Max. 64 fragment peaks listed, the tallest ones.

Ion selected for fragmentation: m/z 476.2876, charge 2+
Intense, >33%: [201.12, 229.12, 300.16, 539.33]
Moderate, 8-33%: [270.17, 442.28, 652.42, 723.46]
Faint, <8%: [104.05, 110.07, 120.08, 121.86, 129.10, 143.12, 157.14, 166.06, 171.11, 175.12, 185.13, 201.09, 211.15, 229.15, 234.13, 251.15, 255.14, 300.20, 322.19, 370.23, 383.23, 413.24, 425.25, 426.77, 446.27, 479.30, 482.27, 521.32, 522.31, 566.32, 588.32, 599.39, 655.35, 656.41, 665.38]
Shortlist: {"DLALPPGLR": "confident"}
PTMs: none
Elemental formula: C43H74N12O12
Calculated monoisotopic mass: 950.5549 Da
Precursor error: +6.0 ppm
Explained intensity: 85%
Cleavages seen: 5 of 8
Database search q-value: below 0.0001
Protein's organism: Acididesulfobacillus acetoxydans
Ion assignments:
539.33,y5
229.12,b2
300.16,b3
201.12,a2
723.46,y7
652.42,y6
270.17,y5++
442.28,y4
522.31,y5-NH3
175.12,y1
157.14,internal-LA-CO
425.25,y4-NH3
413.24,b4
185.13,internal-LA
143.12,internal-GL-CO
171.11,internal-GL

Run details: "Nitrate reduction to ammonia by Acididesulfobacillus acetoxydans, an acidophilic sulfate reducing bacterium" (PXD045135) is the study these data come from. This sample is of Acididesulfobacillus acetoxydans origin. Sample details: strain: DSM 29876; material: cells; medium: anoxic basal medium with glycerol and yeast extract; time: mid-exponential phase; treatment: nitrate as electron acceptor (20 mM nitrate). Proteins were cut into peptides with trypsin. Fragmentation by HCD; spectra measured on Orbitrap Exploris 480.